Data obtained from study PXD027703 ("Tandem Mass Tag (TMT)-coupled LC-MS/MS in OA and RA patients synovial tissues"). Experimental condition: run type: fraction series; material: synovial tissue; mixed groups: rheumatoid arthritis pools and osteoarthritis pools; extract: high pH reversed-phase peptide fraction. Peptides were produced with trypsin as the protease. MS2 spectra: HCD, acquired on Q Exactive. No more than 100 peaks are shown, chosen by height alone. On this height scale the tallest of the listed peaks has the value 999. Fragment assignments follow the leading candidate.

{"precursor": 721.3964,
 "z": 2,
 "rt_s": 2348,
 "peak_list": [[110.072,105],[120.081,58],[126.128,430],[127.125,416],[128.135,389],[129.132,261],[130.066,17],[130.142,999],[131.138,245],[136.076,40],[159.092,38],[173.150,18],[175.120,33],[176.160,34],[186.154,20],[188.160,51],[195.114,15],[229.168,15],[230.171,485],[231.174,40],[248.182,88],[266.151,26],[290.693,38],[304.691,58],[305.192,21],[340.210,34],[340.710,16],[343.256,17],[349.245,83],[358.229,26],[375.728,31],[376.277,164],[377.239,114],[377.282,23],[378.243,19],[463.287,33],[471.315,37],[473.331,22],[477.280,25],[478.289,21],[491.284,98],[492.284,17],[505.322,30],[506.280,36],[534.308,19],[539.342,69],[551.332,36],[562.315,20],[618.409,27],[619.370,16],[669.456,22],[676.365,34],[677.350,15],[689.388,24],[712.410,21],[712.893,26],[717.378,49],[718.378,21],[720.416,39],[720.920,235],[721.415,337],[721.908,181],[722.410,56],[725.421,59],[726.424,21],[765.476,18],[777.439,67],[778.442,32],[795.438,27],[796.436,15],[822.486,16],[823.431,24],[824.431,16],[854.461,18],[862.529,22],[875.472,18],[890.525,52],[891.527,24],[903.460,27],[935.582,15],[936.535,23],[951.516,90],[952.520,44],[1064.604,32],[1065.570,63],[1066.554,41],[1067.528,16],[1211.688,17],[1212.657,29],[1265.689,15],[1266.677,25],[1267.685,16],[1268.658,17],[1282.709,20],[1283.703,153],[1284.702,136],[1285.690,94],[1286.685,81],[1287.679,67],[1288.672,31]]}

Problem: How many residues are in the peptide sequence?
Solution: Residues: 7.

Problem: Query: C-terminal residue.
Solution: K, lysine.

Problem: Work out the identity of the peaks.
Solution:
ion	m/z
tag reporter	130.142
whole tag	230.171
tag reporter	126.128
tag reporter	127.125
tag reporter	128.135
tag reporter	129.132
tag reporter	131.138
y1	376.277
b1	377.239
b2	491.284
y5	951.516
a1	349.245
y2	539.342
y3	725.421
F immonium	120.081
b4	717.378
y5 isotope	952.520
Y immonium	136.076
whole tag isotope	231.174
W immonium	159.092
a2	463.287
b5	903.460
precursor-NH3++	712.893
a4	689.388
y1 isotope	377.282
b4 isotope	718.378
y3 isotope	726.424
b1 isotope	378.243
y4	854.461
b2 isotope	492.284

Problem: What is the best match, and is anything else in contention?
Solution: [+229.1629]-FNPEWYK[+229.1629]
Estimated probability: 90%